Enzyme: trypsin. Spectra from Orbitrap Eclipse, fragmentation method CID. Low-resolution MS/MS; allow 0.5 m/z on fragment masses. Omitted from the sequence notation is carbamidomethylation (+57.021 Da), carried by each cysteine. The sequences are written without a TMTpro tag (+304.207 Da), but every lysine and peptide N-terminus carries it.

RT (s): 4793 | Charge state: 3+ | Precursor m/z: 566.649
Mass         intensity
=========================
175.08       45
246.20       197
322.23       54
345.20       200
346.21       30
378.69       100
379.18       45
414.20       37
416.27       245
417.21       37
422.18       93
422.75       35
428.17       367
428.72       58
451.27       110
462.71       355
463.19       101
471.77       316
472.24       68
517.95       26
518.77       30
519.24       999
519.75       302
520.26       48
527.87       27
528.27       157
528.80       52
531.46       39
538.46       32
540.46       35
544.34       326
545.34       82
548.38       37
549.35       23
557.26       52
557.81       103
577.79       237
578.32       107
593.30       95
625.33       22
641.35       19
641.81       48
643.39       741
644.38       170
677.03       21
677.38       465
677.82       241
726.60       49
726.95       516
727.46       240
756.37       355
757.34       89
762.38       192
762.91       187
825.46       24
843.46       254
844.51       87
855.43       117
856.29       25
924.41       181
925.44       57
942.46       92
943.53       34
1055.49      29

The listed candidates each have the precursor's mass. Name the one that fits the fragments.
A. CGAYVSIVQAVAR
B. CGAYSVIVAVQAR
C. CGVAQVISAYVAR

A
Matched ions (b and y): 16 for A, 14 for B and 3 for C.

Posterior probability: 99%
Marked peaks: y1 at 175.08, y2 at 246.20, y3 at 345.20, y4 at 416.27, y5 at 544.34, y6 at 643.39, y6²⁺ at 322.23, y7²⁺ at 378.69, y8 at 843.46, y8²⁺ at 422.18, b3 at 593.30, b5 at 855.43, b5²⁺ at 428.17, b6 at 942.46, b7 at 1055.49, b7²⁺ at 528.27, b8²⁺ at 577.79, b9²⁺ at 641.81, b10²⁺ at 677.38, b11²⁺ at 726.95, b12²⁺ at 762.38, y8-H2O at 825.46, b6-H2O at 924.41, b6-H2O²⁺ at 462.71, b7-H2O²⁺ at 519.24, y9²⁺ or b6²⁺ at 471.77, b4 or y7 at 756.37, y4+i at 417.21, y5+i at 545.34, y6+i at 644.38, y8+i at 844.51, b5+i at 856.29, b6-H2O+i at 925.44, b6+i at 943.53